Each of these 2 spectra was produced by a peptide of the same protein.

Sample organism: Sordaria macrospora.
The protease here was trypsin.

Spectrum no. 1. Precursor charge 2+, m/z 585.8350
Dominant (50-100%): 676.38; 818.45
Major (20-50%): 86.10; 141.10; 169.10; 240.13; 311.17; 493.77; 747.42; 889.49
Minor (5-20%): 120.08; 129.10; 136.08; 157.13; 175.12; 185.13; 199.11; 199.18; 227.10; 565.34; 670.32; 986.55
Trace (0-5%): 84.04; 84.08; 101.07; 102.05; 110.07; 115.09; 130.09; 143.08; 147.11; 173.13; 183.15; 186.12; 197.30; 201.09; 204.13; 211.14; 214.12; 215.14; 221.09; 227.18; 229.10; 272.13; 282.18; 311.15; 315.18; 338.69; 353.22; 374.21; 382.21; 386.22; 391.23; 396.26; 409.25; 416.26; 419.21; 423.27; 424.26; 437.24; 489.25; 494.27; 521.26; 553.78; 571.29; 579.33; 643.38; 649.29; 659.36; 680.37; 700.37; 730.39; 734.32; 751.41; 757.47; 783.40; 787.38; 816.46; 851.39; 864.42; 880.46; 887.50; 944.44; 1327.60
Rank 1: LAPAAAPYLQR
Estimated probability: 99%
Marked peaks:
| m/z | ion |
|---|---|
| 676.38 | y5 |
| 818.45 | y7 |
| 240.13 | APA internal |
| 889.49 | y8 |
| 169.10 | AP internal |
| 747.42 | y6 |
| 311.17 | APAA internal |
| 86.10 | immonium L/I |
| 141.10 | AP-CO internal |
| 493.77 | y9++ |
| 986.55 | y9 |
| 136.08 | immonium Y |
| 175.12 | y1 |
| 157.13 | a2 |
| 185.13 | b2 |
| 338.69 | y5++ |
| 579.33 | y4 |
| 659.36 | y5-NH3 |
| 282.18 | b3 |
| 424.26 | b5 |
| 84.04 | immonium Q-NH3 |
| 353.22 | b4 |
| 143.08 | AA internal |
| 214.12 | AAA internal |
| 374.21 | y6++ |
| 571.29 | PAAAPY internal |
| 101.07 | immonium Q |
| 115.09 | AA-CO internal |
| 416.26 | y3 |
| 730.39 | y6-NH3 |
| 396.26 | a5 |

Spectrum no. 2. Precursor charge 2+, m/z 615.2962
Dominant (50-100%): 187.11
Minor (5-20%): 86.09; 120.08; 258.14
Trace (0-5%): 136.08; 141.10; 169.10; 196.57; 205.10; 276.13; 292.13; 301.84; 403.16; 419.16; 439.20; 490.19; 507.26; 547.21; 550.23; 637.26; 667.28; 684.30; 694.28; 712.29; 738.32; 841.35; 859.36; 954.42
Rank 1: FGSEYGAFLAPA
Estimated probability: 99%
Marked peaks:
| m/z | ion |
|---|---|
| 187.11 | y2 |
| 258.14 | y3 |
| 120.08 | immonium F |
| 86.09 | immonium L/I |
| 694.28 | b7-H2O |
| 403.16 | b4-H2O |
| 841.35 | b8-H2O |
| 712.29 | b7 |
| 859.36 | b8 |
| 169.10 | y2-H2O |
| 292.13 | b3 |
| 276.13 | GAF internal |
| 439.20 | YGAF internal |
| 205.10 | b2 |
| 684.30 | a7 |
| 136.08 | immonium Y |

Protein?
TNT domain-containing protein (SMACR_01206, A0A8S8ZUK3).

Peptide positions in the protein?
FGSEYGAFLAPA (153-164), LAPAAAPYLQR (161-171).

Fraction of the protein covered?
8% of the protein: 19 of 245 residues.